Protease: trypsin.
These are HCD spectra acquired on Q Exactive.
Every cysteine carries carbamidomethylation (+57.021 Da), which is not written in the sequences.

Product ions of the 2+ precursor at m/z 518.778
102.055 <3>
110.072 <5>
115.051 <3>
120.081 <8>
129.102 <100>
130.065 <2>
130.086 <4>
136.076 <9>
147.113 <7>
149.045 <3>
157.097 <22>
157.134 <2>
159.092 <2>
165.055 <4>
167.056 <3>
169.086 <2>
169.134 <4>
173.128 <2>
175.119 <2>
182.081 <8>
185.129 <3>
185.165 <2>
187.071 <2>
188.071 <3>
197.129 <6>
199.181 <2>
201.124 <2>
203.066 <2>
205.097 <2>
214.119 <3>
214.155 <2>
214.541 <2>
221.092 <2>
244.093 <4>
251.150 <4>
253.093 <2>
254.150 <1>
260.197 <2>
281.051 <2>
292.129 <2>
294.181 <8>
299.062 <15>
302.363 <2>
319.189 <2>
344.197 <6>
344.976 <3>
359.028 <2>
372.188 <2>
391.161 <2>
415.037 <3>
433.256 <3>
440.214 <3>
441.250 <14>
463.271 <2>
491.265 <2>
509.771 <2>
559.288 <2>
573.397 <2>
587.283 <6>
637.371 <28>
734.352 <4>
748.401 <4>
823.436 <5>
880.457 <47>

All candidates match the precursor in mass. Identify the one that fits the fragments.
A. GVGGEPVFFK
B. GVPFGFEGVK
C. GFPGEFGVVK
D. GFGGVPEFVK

A, sequence GVGGEPVFFK. b and y ions with a match: 9 for A, 5 for B, 2 for C and 2 for D.

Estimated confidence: near certain
Fragment matches: 102.055 [immonium E]; 115.051 [internal GG]; 120.081 [immonium F]; 129.102 [a2]; 130.086 [y1-NH3]; 147.113 [y1]; 157.097 [b2]; 169.134 [internal PV-CO]; 187.071 [internal GE]; 197.129 [internal PV]; 214.119 [b3]; 244.093 [internal GGE]; 294.181 [y2]; 319.189 [y5++]; 344.197 [internal PVF]; 441.250 [y3]; 491.265 [internal PVFF]; 509.771 [precursor-H2O++]; 637.371 [y5]; 748.401 [y6-H2O]; 823.436 [y7]; 880.457 [y8]